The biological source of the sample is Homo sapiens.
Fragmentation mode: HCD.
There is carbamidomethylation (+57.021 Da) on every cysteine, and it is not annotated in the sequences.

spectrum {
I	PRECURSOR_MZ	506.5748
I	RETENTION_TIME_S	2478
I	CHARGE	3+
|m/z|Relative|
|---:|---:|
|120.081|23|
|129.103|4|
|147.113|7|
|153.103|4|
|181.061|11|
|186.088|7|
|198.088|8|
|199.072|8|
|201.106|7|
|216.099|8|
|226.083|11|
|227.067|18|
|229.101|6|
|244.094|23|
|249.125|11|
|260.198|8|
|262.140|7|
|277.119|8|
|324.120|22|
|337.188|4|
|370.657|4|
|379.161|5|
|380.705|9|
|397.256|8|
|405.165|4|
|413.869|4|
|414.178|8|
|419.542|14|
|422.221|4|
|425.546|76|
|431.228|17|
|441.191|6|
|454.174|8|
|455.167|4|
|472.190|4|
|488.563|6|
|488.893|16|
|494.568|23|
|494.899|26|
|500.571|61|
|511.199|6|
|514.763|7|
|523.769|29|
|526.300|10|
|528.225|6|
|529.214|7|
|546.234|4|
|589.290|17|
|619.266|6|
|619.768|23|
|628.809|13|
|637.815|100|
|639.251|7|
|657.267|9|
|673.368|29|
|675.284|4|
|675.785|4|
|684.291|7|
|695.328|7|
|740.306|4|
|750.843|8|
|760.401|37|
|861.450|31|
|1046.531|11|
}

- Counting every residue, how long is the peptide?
  13 residues.

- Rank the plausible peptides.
  QDPMGQTSFEHLK
How sure: 99%
Runners-up: -

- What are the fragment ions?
  120.081 immonium F, 129.103 y1-H2O, 147.113 y1, 186.088 internal GQ, 201.106 internal PM-CO, 216.099 a2, 226.083 b2-H2O, 227.067 b2-NH3, 229.101 internal PM, 244.094 b2, 249.125 internal FE-CO, 260.198 y2, 277.119 internal FE, 324.120 b3-NH3, 337.188 y5++, 380.705 y6++, 397.256 y3, 414.178 internal FEH, 422.221 y7-H2O++, 425.546 y11+++, 431.228 y7++, 454.174 b4-H2O, 472.190 b4, 500.571 prec-H2O+++, 511.199 b5-H2O, 514.763 y9-H2O++, 523.769 y9++, 526.300 y4, 529.214 b5, 589.290 y10++, 628.809 y11-H2O++, 637.815 y11++, 639.251 b6-H2O, 657.267 b6, 673.368 y5, 695.328 y12++, 740.306 b7-H2O, 760.401 y6, 861.450 y7, 1046.531 y9